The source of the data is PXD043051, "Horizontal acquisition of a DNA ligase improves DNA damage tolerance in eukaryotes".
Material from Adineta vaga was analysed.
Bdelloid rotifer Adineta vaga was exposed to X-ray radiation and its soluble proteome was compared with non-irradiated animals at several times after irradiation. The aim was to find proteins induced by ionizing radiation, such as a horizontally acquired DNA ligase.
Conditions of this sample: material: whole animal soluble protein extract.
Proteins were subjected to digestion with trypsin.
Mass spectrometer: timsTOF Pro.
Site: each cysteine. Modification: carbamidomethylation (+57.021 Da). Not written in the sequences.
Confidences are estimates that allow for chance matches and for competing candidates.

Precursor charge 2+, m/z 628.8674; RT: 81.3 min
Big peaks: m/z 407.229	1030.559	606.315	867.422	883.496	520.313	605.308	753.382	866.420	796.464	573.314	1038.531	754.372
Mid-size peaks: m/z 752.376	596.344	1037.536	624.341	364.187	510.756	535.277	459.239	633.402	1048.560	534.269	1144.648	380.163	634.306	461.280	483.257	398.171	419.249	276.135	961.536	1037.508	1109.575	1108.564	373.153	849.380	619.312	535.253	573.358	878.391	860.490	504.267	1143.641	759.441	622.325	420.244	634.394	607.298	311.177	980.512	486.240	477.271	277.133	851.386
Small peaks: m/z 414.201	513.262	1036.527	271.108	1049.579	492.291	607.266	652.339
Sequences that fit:
1. LLFSYLIPYK - 99%
Mods: none
Precursor error: -1.1 ppm
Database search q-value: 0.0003
Neutral mass: 1255.720 Da
Residues whose order the peaks leave open: P8-K10
Assigned peaks: y3 407.229, y8 1030.559, y7 883.496, y4 520.313, y6 796.464, a5 596.344, b5 624.341, int SYL 364.187, y5 633.402, int FSY-H2O 380.163, b4 461.280, int FSY 398.171, y9 1143.641, int SYLI 477.271